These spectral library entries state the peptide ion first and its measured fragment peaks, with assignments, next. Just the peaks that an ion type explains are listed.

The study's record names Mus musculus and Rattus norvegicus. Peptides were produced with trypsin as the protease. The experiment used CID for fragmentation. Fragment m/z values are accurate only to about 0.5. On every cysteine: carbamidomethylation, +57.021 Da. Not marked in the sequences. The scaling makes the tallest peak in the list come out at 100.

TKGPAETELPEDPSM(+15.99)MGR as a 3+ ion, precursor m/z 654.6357
347.77 10 y6²⁺
363.20 3 y3
405.24 6 y7²⁺
509.23 6 y9-H2O²⁺
518.30 100 y9²⁺
574.85 14 y10²⁺
577.38 5 b11²⁺
584.32 6 b6
597.19 5 y5
625.93 10 b12-H2O²⁺
630.27 6 y11-H2O²⁺
694.31 38 y6
695.28 11 y6 isotope
809.23 22 y7
810.42 6 y7 isotope
814.36 14 b8
815.36 6 b8 isotope
867.08 6 y16²⁺
909.45 4 b9-H2O
927.44 55 b9
928.46 18 b9 isotope
938.38 5 y8
1035.39 20 y9
1036.28 7 y9 isotope
1268.61 4 b12
Confidence: probable
Lower-ranked matches: TKGPAETELPEDPSMM(+15.99)GR (outside chance)

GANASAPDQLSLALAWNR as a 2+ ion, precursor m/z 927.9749
454.16 16 b6-H2O
472.16 9 b6
475.17 20 y3
546.23 33 y4
547.20 8 y4 isotope
659.38 22 y5
660.39 8 y5 isotope
728.12 6 y13²⁺
730.40 31 y6
731.45 7 y6 isotope
843.53 9 y7
890.48 7 y17-H2O²⁺
930.55 15 y8
1043.57 18 y9
1044.70 6 y9 isotope
1107.56 6 b12-H2O
1108.55 9 b12-NH3
1125.58 8 b12
1171.72 7 y10
1196.66 7 b13
1291.75 7 b14-H2O
1309.67 8 b14
1383.77 100 y12
1384.77 63 y12 isotope
1454.88 13 y13
1455.79 6 y13 isotope
1541.84 7 y14
Confidence: secure

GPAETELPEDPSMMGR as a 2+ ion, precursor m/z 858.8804
355.11 2 b4
363.14 1 y3
438.16 2 b5-H2O
456.16 1 b5
567.22 5 b6-H2O
585.22 2 b6
670.28 3 a7
678.27 26 y6
680.33 18 b7-H2O
698.41 10 b7
793.29 4 y7
1019.44 100 y9
1039.44 8 b10
1132.49 14 y10
1261.56 5 y11
1362.60 5 y12
Confidence: secure

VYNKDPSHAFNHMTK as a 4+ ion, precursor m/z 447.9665
235.23 10 a2
390.63 100 y10³⁺
493.48 10 y8²⁺
509.71 46 y13³⁺
536.66 6 y9²⁺
585.48 20 y10²⁺
620.37 35 b5
621.40 8 b5 isotope
643.08 8 y11²⁺
Confidence: secure